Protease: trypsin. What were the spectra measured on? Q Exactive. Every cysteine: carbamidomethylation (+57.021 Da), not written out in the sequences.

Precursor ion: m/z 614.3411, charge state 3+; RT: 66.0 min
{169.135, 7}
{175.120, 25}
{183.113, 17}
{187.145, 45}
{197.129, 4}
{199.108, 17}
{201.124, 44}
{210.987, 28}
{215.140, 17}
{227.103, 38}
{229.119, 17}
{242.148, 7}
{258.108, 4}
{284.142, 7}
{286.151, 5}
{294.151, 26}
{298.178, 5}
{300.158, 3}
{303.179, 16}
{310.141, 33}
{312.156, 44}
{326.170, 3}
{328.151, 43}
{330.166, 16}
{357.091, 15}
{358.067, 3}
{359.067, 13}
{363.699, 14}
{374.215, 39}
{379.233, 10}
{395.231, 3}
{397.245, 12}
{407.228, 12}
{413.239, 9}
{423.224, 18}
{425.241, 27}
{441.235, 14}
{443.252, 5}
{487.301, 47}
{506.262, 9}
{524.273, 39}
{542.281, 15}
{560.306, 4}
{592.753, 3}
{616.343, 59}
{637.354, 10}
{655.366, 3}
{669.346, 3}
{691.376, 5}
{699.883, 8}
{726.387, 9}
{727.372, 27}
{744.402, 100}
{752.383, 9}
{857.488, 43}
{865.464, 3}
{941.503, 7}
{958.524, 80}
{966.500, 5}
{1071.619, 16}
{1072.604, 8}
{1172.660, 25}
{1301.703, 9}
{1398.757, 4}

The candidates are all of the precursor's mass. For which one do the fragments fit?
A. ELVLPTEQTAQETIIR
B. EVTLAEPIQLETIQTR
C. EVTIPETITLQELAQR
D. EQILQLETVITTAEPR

EVTIPETITLQELAQR, labeled C.

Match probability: 0.99
Ions assigned: y(1) 175.120, int TI-CO 187.145, int TI-H2O 197.129, int PE-CO 199.108, a(2) 201.124, int TI 215.140, int PE 227.103, b(2) 229.119, int LQ 242.148, int QE 258.108, y(2)-NH3 286.151, y(5)-NH3²⁺ 300.158, y(2) 303.179, int PET-H2O 310.141, b(3)-H2O 312.156, int PET 328.151, b(3) 330.166, y(6)-H2O²⁺ 363.699, y(3) 374.215, b(4)-H2O 425.241, int TIPE 441.235, b(4) 443.252, y(4) 487.301, int PETIT 542.281, y(5) 616.343, int PETITL 655.366, b(6) 669.346, y(12)-NH3²⁺ 691.376, y(12)²⁺ 699.883, y(6)-H2O 726.387, y(6)-NH3 727.372, y(6) 744.402, b(7)-H2O 752.383, y(7) 857.488, b(8)-H2O 865.464, y(8)-NH3 941.503, y(8) 958.524, y(9) 1071.619, y(10) 1172.660, y(11) 1301.703, y(12) 1398.757